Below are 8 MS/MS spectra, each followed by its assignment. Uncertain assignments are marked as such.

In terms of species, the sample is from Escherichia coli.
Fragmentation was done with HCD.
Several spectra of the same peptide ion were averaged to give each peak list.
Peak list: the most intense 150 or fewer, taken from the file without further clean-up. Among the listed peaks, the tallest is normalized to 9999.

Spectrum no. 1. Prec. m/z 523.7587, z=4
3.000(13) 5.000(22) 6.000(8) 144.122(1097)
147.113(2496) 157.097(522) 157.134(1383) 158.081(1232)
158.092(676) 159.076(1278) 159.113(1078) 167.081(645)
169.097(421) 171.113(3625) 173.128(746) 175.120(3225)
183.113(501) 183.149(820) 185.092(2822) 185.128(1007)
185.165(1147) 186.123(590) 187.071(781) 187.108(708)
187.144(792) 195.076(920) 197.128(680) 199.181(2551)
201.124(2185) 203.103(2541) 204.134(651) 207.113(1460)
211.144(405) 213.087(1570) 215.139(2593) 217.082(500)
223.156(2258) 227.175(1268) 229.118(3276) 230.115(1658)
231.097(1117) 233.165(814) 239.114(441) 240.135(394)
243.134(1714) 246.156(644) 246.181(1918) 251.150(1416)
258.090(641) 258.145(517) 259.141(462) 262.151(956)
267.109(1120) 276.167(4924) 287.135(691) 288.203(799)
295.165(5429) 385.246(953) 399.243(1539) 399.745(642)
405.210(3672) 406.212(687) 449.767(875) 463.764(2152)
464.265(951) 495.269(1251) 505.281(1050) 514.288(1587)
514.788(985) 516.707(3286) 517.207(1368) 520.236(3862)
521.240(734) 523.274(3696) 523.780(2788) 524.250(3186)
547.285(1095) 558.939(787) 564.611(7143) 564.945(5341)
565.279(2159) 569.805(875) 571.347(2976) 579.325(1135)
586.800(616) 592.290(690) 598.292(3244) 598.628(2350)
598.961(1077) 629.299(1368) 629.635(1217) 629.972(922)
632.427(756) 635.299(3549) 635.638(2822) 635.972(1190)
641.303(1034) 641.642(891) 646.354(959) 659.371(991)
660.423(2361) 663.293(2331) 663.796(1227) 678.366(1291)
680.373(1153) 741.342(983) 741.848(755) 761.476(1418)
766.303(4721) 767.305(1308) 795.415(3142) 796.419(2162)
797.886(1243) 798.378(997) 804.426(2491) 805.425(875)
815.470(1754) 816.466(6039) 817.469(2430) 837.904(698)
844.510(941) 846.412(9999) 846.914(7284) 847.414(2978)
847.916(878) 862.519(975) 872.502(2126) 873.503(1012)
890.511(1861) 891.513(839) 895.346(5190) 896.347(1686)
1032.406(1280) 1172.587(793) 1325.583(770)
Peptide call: GLETPLRPPVHEMDN(+0.98)ETR
Assignment confidence: 99%
Alternative assignments: none found
Interpreted peaks: 175.120 [y1], 276.167 [y2], 405.210 [y3], 520.236 [y4], 766.303 [y6], 895.346 [y7], 1032.406 [y8], 516.707 [y8²⁺], 1325.583 [y11], 663.293 [y11²⁺], 741.342 [y12²⁺], 797.886 [y13²⁺], 846.412 [y14²⁺], 564.611 [y14³⁺], 598.292 [y15³⁺], 641.303 [y16³⁺], 171.113 [b2], 158.092 [y1-NH3], 259.141 [y2-NH3], 837.904 [y14-NH3²⁺], 660.423 [internal PLRPPV], 406.212 [y3 isotope], 517.207 [y8²⁺ isotope], 521.240 [y4 isotope], 564.945 [y14³⁺ isotope], 565.279 [y14³⁺ 2nd isotope], 598.628 [y15³⁺ isotope], 598.961 [y15³⁺ 2nd isotope], 641.642 [y16³⁺ isotope], 663.796 [y11²⁺ isotope], 741.848 [y12²⁺ isotope], 767.305 [y6 isotope], 798.378 [y13²⁺ isotope], 846.914 [y14²⁺ isotope], 847.414 [y14²⁺ 2nd isotope], 847.916 [y14²⁺ 3rd isotope], 896.347 [y7 isotope]

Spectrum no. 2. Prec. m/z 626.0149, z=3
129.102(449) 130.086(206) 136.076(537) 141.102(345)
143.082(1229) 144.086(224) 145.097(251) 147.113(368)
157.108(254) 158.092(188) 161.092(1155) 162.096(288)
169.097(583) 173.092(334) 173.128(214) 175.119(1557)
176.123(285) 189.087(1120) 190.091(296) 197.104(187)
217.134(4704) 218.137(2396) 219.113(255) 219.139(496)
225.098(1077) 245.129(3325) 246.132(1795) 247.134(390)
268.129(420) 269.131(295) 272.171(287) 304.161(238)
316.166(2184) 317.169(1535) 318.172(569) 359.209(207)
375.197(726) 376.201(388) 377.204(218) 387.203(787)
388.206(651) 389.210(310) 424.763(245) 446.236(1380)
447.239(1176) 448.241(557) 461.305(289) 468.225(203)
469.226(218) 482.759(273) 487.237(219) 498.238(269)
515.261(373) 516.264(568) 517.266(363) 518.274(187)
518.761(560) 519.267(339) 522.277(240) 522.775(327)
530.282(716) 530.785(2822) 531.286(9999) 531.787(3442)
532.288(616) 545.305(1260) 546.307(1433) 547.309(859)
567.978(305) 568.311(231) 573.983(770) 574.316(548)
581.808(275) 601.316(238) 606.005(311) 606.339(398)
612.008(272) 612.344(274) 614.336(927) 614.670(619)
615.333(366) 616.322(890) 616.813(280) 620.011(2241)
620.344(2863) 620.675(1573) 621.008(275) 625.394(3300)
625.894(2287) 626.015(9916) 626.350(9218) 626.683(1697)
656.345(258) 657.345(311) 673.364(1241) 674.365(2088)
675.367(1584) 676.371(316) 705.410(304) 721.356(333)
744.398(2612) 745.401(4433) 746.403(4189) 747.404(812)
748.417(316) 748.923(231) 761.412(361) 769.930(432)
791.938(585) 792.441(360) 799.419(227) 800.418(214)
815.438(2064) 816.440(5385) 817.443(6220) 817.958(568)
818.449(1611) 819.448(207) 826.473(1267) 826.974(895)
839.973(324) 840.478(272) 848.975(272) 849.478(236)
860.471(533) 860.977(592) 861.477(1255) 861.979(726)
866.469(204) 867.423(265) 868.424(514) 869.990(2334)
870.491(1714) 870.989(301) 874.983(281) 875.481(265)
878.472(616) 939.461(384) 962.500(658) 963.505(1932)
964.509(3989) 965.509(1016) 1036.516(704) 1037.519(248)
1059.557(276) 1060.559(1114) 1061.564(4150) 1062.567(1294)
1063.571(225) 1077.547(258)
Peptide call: HSIEYLREVAHLRPR
Assignment confidence: 99%
Alternative assignments: none found
Interpreted peaks: 175.119 [y1], 272.171 [y2], 424.763 [y7²⁺], 705.410 [y11²⁺], 769.930 [y12²⁺], 826.473 [y13²⁺], 869.990 [y14²⁺], 225.098 [b2], 157.108 [y1-H2O], 158.092 [y1-NH3], 761.412 [y12-NH3²⁺], 817.958 [y13-NH3²⁺], 861.477 [y14-NH3²⁺], 197.104 [a2], 620.011 [p-H2O³⁺], 620.344 [p-NH3³⁺], 626.015 [p³⁺], 136.076 [immonium Y], 176.123 [y1 isotope], 620.675 [p-NH3³⁺ isotope], 621.008 [p-NH3³⁺ 2nd isotope], 626.350 [p³⁺ isotope], 626.683 [p³⁺ 2nd isotope], 826.974 [y13²⁺ isotope], 861.979 [y14-NH3²⁺ isotope], 870.491 [y14²⁺ isotope], 870.989 [y14²⁺ 2nd isotope]

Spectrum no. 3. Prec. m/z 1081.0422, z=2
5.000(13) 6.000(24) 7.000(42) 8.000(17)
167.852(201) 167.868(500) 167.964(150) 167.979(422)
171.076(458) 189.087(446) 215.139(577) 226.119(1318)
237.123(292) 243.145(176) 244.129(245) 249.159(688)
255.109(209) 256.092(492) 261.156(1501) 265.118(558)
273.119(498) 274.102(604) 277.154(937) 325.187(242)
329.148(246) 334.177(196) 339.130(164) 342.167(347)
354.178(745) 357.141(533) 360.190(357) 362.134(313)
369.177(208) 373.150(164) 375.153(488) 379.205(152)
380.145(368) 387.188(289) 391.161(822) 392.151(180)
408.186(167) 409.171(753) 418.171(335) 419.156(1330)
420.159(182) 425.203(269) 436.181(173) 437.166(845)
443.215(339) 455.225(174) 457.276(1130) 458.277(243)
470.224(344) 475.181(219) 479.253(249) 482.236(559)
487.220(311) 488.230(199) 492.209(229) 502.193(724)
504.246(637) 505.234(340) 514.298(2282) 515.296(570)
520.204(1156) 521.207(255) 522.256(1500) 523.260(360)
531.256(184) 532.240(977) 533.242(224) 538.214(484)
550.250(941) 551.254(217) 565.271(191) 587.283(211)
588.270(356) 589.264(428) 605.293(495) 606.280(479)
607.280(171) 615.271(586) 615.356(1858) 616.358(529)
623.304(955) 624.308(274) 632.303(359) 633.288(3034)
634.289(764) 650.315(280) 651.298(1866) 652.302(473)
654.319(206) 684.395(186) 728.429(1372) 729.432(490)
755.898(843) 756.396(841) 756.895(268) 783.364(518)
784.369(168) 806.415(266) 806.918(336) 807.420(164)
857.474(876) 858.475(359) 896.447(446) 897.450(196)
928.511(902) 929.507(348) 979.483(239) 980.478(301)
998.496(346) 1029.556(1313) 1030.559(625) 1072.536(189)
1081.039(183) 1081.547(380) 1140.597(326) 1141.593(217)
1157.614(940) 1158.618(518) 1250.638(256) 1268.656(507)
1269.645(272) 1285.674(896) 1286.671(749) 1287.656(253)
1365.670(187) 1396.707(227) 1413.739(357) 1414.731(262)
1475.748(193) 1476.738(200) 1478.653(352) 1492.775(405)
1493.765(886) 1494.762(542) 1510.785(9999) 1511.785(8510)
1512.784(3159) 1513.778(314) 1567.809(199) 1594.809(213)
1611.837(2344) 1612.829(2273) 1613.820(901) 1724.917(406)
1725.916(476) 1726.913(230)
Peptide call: GN(+0.98)TYLTPQQQTAELTGPVNK
Assignment confidence: 99%
Alternative assignments: none found
Interpreted peaks: 261.156 [y2], 457.276 [y4], 514.298 [y5], 728.429 [y7], 857.474 [y8], 928.511 [y9], 1029.556 [y10], 1157.614 [y11], 1285.674 [y12], 1413.739 [y13], 1510.785 [y14], 755.898 [y14²⁺], 1611.837 [y15], 806.415 [y15²⁺], 1724.917 [y16], 274.102 [b3], 437.166 [b4], 550.250 [b5], 651.298 [b6], 243.145 [y2-H2O], 244.129 [y2-NH3], 1140.597 [y11-NH3], 1268.656 [y12-NH3], 1396.707 [y13-NH3], 1492.775 [y14-H2O], 1493.765 [y14-NH3], 1594.809 [y15-NH3], 256.092 [b3-H2O], 419.156 [b4-H2O], 532.240 [b5-H2O], 633.288 [b6-H2O], 409.171 [a4], 522.256 [a5], 623.304 [a6], 1072.536 [p-NH3²⁺], 1081.039 [p²⁺], 215.139 [internal LT], 226.119 [internal PQ], 237.123 [internal TY-CO], 249.159 [internal YL-CO], 265.118 [internal TY], 277.154 [internal YL], 354.178 [internal PQQ], 362.134 [internal N(+0.98)TY-H2O], 380.145 [internal N(+0.98)TY], 455.225 [internal TPQQ], 479.253 [internal TYLT], 482.236 [internal PQQQ], 654.319 [internal PQQQTA], 420.159 [b4-H2O isotope], 458.277 [y4 isotope], 515.296 [y5 isotope], 523.260 [a5 isotope], 533.242 [b5-H2O isotope], 551.254 [b5 isotope], 624.308 [a6 isotope], 634.289 [b6-H2O isotope], 652.302 [b6 isotope], 729.432 [y7 isotope], 756.396 [y14²⁺ isotope], 756.895 [y14²⁺ 2nd isotope], 806.918 [y15²⁺ isotope], 807.420 [y15²⁺ 2nd isotope], 858.475 [y8 isotope], 929.507 [y9 isotope], 1030.559 [y10 isotope], 1081.547 [p²⁺ isotope], 1141.593 [y11-NH3 isotope], 1158.618 [y11 isotope], 1269.645 [y12-NH3 isotope], 1286.671 [y12 isotope], 1287.656 [y12 2nd isotope], 1414.731 [y13 isotope], 1494.762 [y14-NH3 isotope], 1511.785 [y14 isotope], 1512.784 [y14 2nd isotope], 1513.778 [y14 3rd isotope], 1612.829 [y15 isotope], 1613.820 [y15 2nd isotope], 1725.916 [y16 isotope], 1726.913 [y16 2nd isotope]

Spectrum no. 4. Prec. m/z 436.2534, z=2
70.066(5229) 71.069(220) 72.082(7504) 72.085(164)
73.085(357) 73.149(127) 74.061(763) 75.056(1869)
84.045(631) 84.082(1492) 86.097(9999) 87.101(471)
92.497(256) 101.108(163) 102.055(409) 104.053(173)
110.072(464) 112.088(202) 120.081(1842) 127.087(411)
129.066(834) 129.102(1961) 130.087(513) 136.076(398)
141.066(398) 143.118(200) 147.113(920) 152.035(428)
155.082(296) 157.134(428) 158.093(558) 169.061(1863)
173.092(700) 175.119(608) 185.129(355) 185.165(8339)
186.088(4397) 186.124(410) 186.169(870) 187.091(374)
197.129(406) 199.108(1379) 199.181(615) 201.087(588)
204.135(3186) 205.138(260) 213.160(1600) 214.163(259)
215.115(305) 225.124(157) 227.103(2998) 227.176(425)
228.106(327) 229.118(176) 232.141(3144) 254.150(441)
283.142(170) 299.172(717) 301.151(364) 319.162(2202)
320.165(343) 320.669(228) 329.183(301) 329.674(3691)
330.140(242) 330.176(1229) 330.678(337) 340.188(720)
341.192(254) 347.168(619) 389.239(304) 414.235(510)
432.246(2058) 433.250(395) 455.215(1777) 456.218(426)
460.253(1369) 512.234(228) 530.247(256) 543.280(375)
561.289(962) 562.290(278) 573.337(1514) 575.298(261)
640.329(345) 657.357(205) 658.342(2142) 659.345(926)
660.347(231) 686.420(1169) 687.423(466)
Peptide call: GQLLLDGR
Assignment confidence: 99%
Alternative assignments: none found
Interpreted peaks: 175.119 [y1], 232.141 [y2], 347.168 [y3], 460.253 [y4], 573.337 [y5], 686.420 [y6], 186.088 [b2], 299.172 [b3], 215.115 [y2-NH3], 330.140 [y3-NH3], 169.061 [b2-NH3], 158.093 [a2], 84.045 [immonium Q-NH3], 86.097 [immonium L/I], 112.088 [immonium R-NH3], 87.101 [immonium L/I isotope], 187.091 [b2 isotope], 687.423 [y6 isotope]

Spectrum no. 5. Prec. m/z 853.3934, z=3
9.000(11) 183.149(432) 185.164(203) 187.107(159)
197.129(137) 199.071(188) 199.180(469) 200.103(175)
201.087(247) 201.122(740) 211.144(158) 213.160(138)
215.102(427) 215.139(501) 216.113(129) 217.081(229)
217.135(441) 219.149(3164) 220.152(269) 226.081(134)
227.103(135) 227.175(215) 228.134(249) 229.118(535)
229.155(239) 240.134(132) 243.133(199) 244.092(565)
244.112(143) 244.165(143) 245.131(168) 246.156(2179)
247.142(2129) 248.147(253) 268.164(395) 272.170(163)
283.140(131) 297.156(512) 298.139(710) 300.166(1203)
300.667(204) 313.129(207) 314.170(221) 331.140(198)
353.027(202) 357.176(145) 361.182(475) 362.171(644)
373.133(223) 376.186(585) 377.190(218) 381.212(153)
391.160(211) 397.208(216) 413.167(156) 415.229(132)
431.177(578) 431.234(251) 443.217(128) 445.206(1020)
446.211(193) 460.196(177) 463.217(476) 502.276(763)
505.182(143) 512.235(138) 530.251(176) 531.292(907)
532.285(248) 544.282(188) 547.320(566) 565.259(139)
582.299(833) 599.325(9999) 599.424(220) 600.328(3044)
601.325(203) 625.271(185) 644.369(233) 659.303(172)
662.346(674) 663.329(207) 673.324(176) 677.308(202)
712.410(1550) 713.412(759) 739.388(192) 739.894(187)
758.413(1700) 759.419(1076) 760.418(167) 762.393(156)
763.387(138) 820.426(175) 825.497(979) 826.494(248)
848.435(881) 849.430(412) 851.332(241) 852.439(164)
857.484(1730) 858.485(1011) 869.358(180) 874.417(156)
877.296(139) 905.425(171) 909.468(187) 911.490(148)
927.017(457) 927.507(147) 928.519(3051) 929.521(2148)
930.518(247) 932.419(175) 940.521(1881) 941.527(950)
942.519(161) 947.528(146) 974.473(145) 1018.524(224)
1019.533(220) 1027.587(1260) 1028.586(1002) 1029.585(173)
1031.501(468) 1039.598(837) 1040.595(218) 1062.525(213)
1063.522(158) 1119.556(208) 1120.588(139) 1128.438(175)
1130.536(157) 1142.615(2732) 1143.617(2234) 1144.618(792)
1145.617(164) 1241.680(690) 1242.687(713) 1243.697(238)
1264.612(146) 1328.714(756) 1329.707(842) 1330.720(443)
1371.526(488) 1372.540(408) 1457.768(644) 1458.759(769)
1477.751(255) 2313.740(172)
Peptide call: GWSFFNEEMN(+0.98)EFVDLLPAQQR
Assignment confidence: 50%
Alternative assignments: GWSFFN(+0.98)EEMNEFVDLLPAQQR (confidence 50%)
Same sequence; the site is what is uncertain.
Interpreted peaks (top candidate): 431.234 [y3], 502.276 [y4], 599.325 [y5], 300.166 [y5²⁺], 712.410 [y6], 825.497 [y7], 940.521 [y8], 1039.598 [y9], 244.112 [b2], 331.140 [b3], 625.271 [b5], 1128.438 [b9], 582.299 [y5-NH3], 313.129 [b3-H2O], 460.196 [b4-H2O], 851.332 [b7-NH3], 297.156 [internal PAQ], 362.171 [internal FVD], 373.133 [internal NEE], 376.186 [internal EFV], 391.160 [internal FNE], 300.667 [y5²⁺ isotope], 377.190 [internal EFV isotope], 600.328 [y5 isotope], 601.325 [y5 2nd isotope], 713.412 [y6 isotope], 826.494 [y7 isotope], 941.527 [y8 isotope], 942.519 [y8 2nd isotope], 1040.595 [y9 isotope]

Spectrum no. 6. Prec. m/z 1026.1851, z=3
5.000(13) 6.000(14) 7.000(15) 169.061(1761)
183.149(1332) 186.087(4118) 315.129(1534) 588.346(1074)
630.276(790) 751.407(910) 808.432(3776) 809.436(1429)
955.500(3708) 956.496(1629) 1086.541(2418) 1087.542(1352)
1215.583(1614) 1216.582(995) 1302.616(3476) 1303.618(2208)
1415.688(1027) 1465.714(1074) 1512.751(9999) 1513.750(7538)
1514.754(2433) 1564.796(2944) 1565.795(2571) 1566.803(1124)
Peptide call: GQESEVTGVKIHAEVPLSEMFGYATQLR
Assignment confidence: 90%
Alternative assignments: none found
Interpreted peaks: 588.346 [y5], 751.407 [y6], 808.432 [y7], 955.500 [y8], 1086.541 [y9], 1215.583 [y10], 1302.616 [y11], 1415.688 [y12], 1512.751 [y13], 186.087 [b2], 315.129 [b3], 630.276 [b6], 1564.796 [b15], 169.061 [b2-NH3], 809.436 [y7 isotope], 956.496 [y8 isotope], 1087.542 [y9 isotope], 1216.582 [y10 isotope], 1303.618 [y11 isotope], 1513.750 [y13 isotope], 1514.754 [y13 2nd isotope], 1565.795 [b15 isotope], 1566.803 [b15 2nd isotope]

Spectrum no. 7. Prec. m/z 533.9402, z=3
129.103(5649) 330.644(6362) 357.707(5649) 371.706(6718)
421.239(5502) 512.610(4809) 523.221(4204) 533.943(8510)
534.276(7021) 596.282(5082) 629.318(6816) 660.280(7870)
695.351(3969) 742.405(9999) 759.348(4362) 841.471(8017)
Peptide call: HRATYIVVHDGM(+15.99)GK
Assignment confidence: 90%
Alternative assignments: none found
Interpreted peaks: 523.221 [y5], 660.280 [y6], 330.644 [y6²⁺], 759.348 [y7], 629.318 [b5], 742.405 [b6], 371.706 [b6²⁺], 841.471 [b7], 421.239 [b7²⁺], 129.103 [y1-H2O], 596.282 [y6-CH4SO], 695.351 [y7-CH4SO], 512.610 [p-CH4SO³⁺], 533.943 [p³⁺], 534.276 [p³⁺ isotope]

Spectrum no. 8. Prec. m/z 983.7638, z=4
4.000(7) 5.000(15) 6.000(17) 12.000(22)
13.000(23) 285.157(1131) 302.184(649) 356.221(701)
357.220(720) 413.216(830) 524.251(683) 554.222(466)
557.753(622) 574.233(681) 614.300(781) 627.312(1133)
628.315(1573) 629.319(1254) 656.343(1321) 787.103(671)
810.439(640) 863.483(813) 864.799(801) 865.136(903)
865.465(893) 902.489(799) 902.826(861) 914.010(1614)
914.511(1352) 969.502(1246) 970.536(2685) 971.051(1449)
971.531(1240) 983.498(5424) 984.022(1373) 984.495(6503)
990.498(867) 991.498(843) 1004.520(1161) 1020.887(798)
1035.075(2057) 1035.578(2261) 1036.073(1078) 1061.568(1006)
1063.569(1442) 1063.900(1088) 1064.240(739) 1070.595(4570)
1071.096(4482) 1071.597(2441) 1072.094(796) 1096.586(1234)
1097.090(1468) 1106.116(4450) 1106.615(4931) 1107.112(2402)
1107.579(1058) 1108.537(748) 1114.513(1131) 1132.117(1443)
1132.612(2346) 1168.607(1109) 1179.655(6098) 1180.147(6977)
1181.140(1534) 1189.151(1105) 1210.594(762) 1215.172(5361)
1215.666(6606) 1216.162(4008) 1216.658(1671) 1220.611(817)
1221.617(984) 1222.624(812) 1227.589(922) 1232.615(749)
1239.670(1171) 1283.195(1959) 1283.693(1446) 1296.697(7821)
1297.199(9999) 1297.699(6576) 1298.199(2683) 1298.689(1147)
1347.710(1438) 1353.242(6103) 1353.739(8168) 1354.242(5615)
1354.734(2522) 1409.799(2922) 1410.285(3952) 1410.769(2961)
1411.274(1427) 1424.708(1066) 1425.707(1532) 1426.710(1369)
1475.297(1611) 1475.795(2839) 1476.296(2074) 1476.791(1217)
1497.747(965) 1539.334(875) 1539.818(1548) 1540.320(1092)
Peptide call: GINQQDAQQMIIYAFAAELTEALRDEGLKQQVLAR
Assignment confidence: 90%
Alternative assignments: none found
Interpreted peaks: 863.483 [y15²⁺], 914.010 [y16²⁺], 970.536 [y17²⁺], 1035.075 [y18²⁺], 1070.595 [y19²⁺], 1106.116 [y20²⁺], 1179.655 [y21²⁺], 1215.172 [y22²⁺], 810.439 [y22³⁺], 1296.697 [y23²⁺], 864.799 [y23³⁺], 1353.242 [y24²⁺], 902.489 [y24³⁺], 1409.799 [y25²⁺], 1475.297 [y26²⁺], 1539.334 [y27²⁺], 969.502 [y34⁴⁺], 285.157 [b3], 413.216 [b4], 1114.513 [b10], 1227.589 [b11], 1239.670 [y11-NH3], 1061.568 [y19-H2O²⁺], 524.251 [b5-NH3], 865.136 [y23³⁺ isotope], 865.465 [y23³⁺ 2nd isotope], 902.826 [y24³⁺ isotope], 914.511 [y16²⁺ isotope], 971.051 [y17²⁺ isotope], 1035.578 [y18²⁺ isotope], 1036.073 [y18²⁺ 2nd isotope], 1071.096 [y19²⁺ isotope], 1071.597 [y19²⁺ 2nd isotope], 1072.094 [y19²⁺ 3rd isotope], 1106.615 [y20²⁺ isotope], 1107.112 [y20²⁺ 2nd isotope], 1180.147 [y21²⁺ isotope], 1215.666 [y22²⁺ isotope], 1216.162 [y22²⁺ 2nd isotope], 1216.658 [y22²⁺ 3rd isotope], 1297.199 [y23²⁺ isotope], 1297.699 [y23²⁺ 2nd isotope], 1298.199 [y23²⁺ 3rd isotope], 1353.739 [y24²⁺ isotope], 1354.242 [y24²⁺ 2nd isotope], 1354.734 [y24²⁺ 3rd isotope], 1410.285 [y25²⁺ isotope], 1410.769 [y25²⁺ 2nd isotope], 1411.274 [y25²⁺ 3rd isotope], 1475.795 [y26²⁺ isotope], 1476.296 [y26²⁺ 2nd isotope], 1476.791 [y26²⁺ 3rd isotope], 1539.818 [y27²⁺ isotope], 1540.320 [y27²⁺ 2nd isotope]